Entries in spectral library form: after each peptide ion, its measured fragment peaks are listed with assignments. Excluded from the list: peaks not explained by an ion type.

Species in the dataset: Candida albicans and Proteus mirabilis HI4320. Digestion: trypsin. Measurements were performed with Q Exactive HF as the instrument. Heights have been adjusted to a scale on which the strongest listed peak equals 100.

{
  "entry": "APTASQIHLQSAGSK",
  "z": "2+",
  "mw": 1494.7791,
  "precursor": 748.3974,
  "Mz": [129.102, 130.087, 141.103, 147.113, 169.097, 216.099, 234.146, 252.134, 270.145, 291.166, 341.184, 362.205, 449.236, 560.270, 577.297, 672.361, 690.377, 827.435, 940.518, 1155.592, 1327.693],
  "intensity": [100, 45, 46, 97, 37, 18, 17, 40, 44, 24, 14, 26, 43, 16, 17, 16, 43, 61, 28, 16, 12],
  "annotation": ["y1-H2O+", "y1-NH3+", "a2+", "y1+", "b2+", "int. SAG", "y2+", "b3-H2O+", "b3+", "y3+", "b4+", "y4+", "y5+", "y6-NH3+", "y6+", "y7-H2O+", "y7+", "y8+", "y9+", "y11+", "y13+"]
}
Confidence in the match: confident, 99%

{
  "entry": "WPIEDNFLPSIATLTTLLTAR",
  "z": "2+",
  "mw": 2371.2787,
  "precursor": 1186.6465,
  "Mz": [120.081, 159.092, 175.119, 183.113, 183.149, 201.123, 211.144, 256.144, 284.139, 340.188, 377.144, 397.223, 455.213, 460.291, 526.264, 569.257, 573.372, 641.296, 716.326, 738.313, 775.463, 874.411, 885.373, 902.397, 1060.639, 1173.719, 1260.734, 1339.775, 1357.806, 1470.887, 1617.954, 1731.991, 1976.060],
  "intensity": [11, 19, 27, 6, 15, 6, 13, 7, 9, 15, 5, 19, 18, 7, 8, 6, 5, 5, 12, 7, 5, 9, 8, 6, 14, 5, 6, 5, 100, 18, 7, 6, 5],
  "annotation": ["immonium F", "immonium W", "y1+", "int. SI-H2O", "int. PI-CO", "int. SI", "int. PI", "a2+", "b2+", "int. PIE", "int. DNF", "b3+", "int. PIED", "y4+", "b4+", "int. PIEDN", "y5+", "b5+", "int. PIEDNF", "b6-NH3+", "y7+", "a7+", "b7-NH3+", "b7+", "y10+", "y11+", "y12+", "y13-H2O+", "y13+", "y14+", "y15+", "y16+", "y18+"]
}
Confidence in the match: confident, 99%

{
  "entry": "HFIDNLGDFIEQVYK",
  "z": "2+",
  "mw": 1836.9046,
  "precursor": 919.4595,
  "Mz": [120.081, 129.103, 130.087, 136.076, 147.113, 233.166, 257.139, 261.159, 285.135, 310.177, 380.209, 398.219, 400.180, 520.280, 627.281, 666.348, 912.416, 1059.487],
  "intensity": [64, 28, 15, 25, 23, 14, 100, 13, 80, 33, 45, 23, 10, 11, 12, 19, 21, 21],
  "annotation": ["immonium F", "y1-H2O+", "y1-NH3+", "immonium Y", "y1+", "int. FI-CO", "a2+", "int. FI", "b2+", "y2+", "b3-H2O+", "b3+", "int. DNLG", "y4-NH3+", "b5+", "y5+", "b8+", "b9+"]
}
Confidence in the match: confident, 99%

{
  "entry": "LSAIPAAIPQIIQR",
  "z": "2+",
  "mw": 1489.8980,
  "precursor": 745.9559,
  "Mz": [173.129, 175.119, 183.113, 201.124, 240.135, 254.150, 272.161, 339.204, 353.220, 737.428, 754.459, 938.578, 1009.610, 1106.667],
  "intensity": [15, 27, 60, 27, 43, 87, 25, 14, 12, 8, 58, 7, 9, 100],
  "annotation": ["a2+", "y1+", "b2-H2O+", "b2+", "int. PAA", "b3-H2O+", "b3+", "int. IPQ", "int. AIPA", "y6-NH3+", "y6+", "y8+", "y9+", "y10+"]
}
Confidence in the match: confident, 99%

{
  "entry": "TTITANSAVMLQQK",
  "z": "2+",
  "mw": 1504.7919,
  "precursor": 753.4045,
  "Mz": [129.103, 130.086, 145.097, 147.113, 155.081, 173.092, 175.106, 185.092, 187.144, 197.128, 203.102, 215.138, 242.150, 257.160, 258.144, 273.119, 275.171, 298.177, 372.187, 385.218, 386.202, 399.226, 403.230, 417.233, 516.314, 647.357, 746.421, 817.457, 904.483, 1018.528, 1089.569, 1190.604],
  "intensity": [49, 72, 15, 38, 22, 30, 56, 100, 35, 25, 87, 49, 18, 24, 37, 15, 28, 74, 25, 51, 66, 21, 27, 23, 53, 68, 36, 31, 31, 36, 30, 33],
  "annotation": ["y1-H2O+", "y1-NH3+", "int. TA-CO", "y1+", "int. TA-H2O", "int. TA", "a2+", "b2-H2O+", "int. TI-CO", "int. TI-H2O", "b2+", "int. TI", "int. LQ", "y2-H2O+", "y2-NH3+", "int. ANS", "y2+", "b3-H2O+", "int. NSAV", "y3-H2O+", "y3-NH3+", "b4-H2O+", "y3+", "b4+", "y4+", "y5+", "y6+", "y7+", "y8+", "y9+", "y10+", "y11+"]
}
Confidence in the match: confident, 99%